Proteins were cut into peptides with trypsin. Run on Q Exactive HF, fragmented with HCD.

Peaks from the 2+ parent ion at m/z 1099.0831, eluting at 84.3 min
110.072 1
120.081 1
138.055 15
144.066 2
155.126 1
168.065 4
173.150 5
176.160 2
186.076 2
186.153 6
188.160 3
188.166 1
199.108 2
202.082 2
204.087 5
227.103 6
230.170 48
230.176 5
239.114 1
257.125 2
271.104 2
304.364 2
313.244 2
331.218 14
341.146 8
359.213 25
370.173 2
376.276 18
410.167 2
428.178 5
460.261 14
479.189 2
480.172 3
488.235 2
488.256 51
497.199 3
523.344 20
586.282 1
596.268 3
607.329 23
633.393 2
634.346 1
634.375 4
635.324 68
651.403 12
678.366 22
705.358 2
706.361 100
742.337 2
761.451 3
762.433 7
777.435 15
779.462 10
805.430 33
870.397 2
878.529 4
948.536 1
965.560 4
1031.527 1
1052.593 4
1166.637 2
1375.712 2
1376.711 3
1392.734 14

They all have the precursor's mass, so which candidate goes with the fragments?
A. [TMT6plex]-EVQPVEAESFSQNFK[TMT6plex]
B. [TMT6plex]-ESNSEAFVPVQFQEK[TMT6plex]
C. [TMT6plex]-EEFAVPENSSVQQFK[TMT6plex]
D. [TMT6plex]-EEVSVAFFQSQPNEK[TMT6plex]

Option C: [TMT6plex]-EEFAVPENSSVQQFK[TMT6plex]. Matching b and y ions: 3 for A, 2 for B, 15 for C and 3 for D.

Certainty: 99%
Matched peaks: imm. F (120.08) | int. PE-28 (199.11) | int. NS (202.08) | int. PE (227.10) | tag ion (230.17) | int. QQ (257.13) | a1 (331.22) | int. PEN (341.15) | b1 (359.21) | y1 (376.28) | int. PENS (428.18) | a2 (460.26) | b2 (488.26) | y2 (523.34) | a3 (607.33) | y3-18 (633.39) | y3-17 (634.38) | b3 (635.32) | y3 (651.40) | a4 (678.37) | b4 (706.36) | y4-18 (761.45) | y4-17 (762.43) | a5 (777.44) | y4 (779.46) | b5 (805.43) | y5 (878.53) | y6-17 (948.54) | y6 (965.56) | b7 (1031.53) | y7 (1052.59) | y8 (1166.64) | y10-17 (1375.71) | y10-17 iso1 (1376.71) | y10 (1392.73)